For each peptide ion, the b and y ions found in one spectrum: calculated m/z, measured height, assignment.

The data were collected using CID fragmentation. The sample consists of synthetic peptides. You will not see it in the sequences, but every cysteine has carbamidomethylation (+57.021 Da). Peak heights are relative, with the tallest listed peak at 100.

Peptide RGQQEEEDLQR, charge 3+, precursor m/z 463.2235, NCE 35
152.092	1	y2^2+
171.598	1	b3^2+
175.119	21	y1
208.634	3	y3^2+
214.130	10	b2
235.627	8	b4^2+
266.148	6	y4^2+
300.148	61	b5^2+
303.178	44	y2
330.669	14	y5^2+
342.188	25	b3
364.670	100	b6^2+
395.190	15	y6^2+
416.262	28	y3
429.191	58	b7^2+
470.247	34	b4
486.704	27	b8^2+
523.741	3	y8^2+
531.289	78	y4
543.247	32	b9^2+
587.770	1	y9^2+
599.290	35	b5
607.276	49	b10^2+
616.281	1	y10^2+
660.331	84	y5
728.332	23	b6
789.374	36	y6
857.375	5	b7
918.416	4	y7
972.402	7	b8
1085.486	1	b9

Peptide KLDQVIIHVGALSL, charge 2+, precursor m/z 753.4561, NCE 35
219.134	1	y2
242.186	2	b2
332.218	1	y3
357.213	3	b3
403.255	1	y4
405.248	2	y8^2+
405.758	1	b7^2+
460.277	7	y5
474.287	4	b8^2+
485.272	2	b4
511.324	4	y10^2+
552.332	5	b10^2+
559.345	5	y6
575.353	5	y11^2+
584.340	3	b5
587.851	27	b11^2+
632.867	2	y12^2+
644.393	22	b12^2+
687.909	100	b13^2+
689.409	18	y13^2+
696.404	31	y7
697.424	23	b6
809.488	5	y8
810.508	7	b7
922.572	5	y9
947.567	8	b8
1021.640	4	y10
1046.636	18	b9
1103.657	1	b10
1149.699	4	y11
1174.694	2	b11
1264.726	4	y12
1287.778	1	b12
1374.810	1	b13
1377.810	4	y13

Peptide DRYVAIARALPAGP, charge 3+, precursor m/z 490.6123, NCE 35
173.092	10	y2
218.103	1	b3^2+
244.129	1	y3
272.135	1	b2
303.156	1	b5^2+
341.182	50	y4
341.206	50	y7^2+
359.698	1	b6^2+
395.216	1	b7^2+
433.266	2	y9^2+
435.199	1	b3
454.266	2	y5
468.785	1	y10^2+
473.267	10	b8^2+
508.785	6	b9^2+
525.303	1	y6
534.267	1	b4
565.327	100	b10^2+
599.851	1	y12^2+
605.304	1	b5
613.854	2	b11^2+
649.372	47	b12^2+
677.883	81	b13^2+
677.901	81	y13^2+
681.404	1	y7
718.388	1	b6
752.441	1	y8
865.525	1	y9

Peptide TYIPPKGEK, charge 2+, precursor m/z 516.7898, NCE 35
147.113	1	y1
231.140	1	y4^2+
265.118	44	b2
276.155	2	y2
328.192	5	y6^2+
333.177	5	y3
378.202	13	b3
379.216	4	b7^2+
384.734	10	y7^2+
443.737	3	b8^2+
461.272	2	y4
466.266	4	y8^2+
558.325	3	y5
572.308	1	b5
655.377	100	y6
700.403	2	b6
757.424	2	b7
768.461	29	y7
886.467	9	b8
931.525	1	y8